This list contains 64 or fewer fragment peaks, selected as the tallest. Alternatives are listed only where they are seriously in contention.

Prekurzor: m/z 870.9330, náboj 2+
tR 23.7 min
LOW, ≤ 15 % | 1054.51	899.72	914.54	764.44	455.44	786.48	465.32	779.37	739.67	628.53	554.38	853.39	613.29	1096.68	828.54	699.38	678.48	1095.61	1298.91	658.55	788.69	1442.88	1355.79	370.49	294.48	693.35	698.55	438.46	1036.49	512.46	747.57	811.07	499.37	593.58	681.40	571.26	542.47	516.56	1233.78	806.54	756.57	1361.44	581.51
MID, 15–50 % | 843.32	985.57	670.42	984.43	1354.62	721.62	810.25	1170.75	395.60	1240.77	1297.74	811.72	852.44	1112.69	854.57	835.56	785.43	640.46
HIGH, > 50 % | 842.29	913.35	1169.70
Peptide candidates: {"VTVSGGAGQAAGN(+0.98)GAFTFK": "98%"}
Mods: deamidation on N13
Elemental formula: C76H117N21O26
Calculated mass: 1739.8479 Da
Precursor mass error: +2.1 ppm
Cleavages seen: 14 of 18
Species: Streptomyces lividans
Measured neutral mass: 1739.851 Da
Ion assignments:
  294.48 y2+
  542.47 y4+
  554.38 b7-H2O+
  613.29 y5+
  670.42 y6+
  721.62 y16++
  785.43 y7+
  828.54 b10+
  842.29 y8+
  843.32 y8+ iso1
  899.72 b11+
  913.35 y9+
  914.54 y9+ iso1
  984.43 y10+
  1054.51 b13-NH3+
  1095.61 y11-NH3+
  1112.69 y11+
  1169.70 y12+
  1170.75 y12+ iso1
  1240.77 y13+
  1297.74 y14+
  1298.91 y14+ iso1
  1354.62 y15+
  1355.79 y15+ iso1

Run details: The specimen is from Streptomyces lividans TK24. Sample conditions: strain: TK24; material: culture supernatant (secretome); medium: minimal medium; time: late-log exponential phase; method: in-solution digestion. The sample was digested using trypsin. Peptide fragmentation: CID. Fragment masses are of low resolution, good to about 0.5 m/z.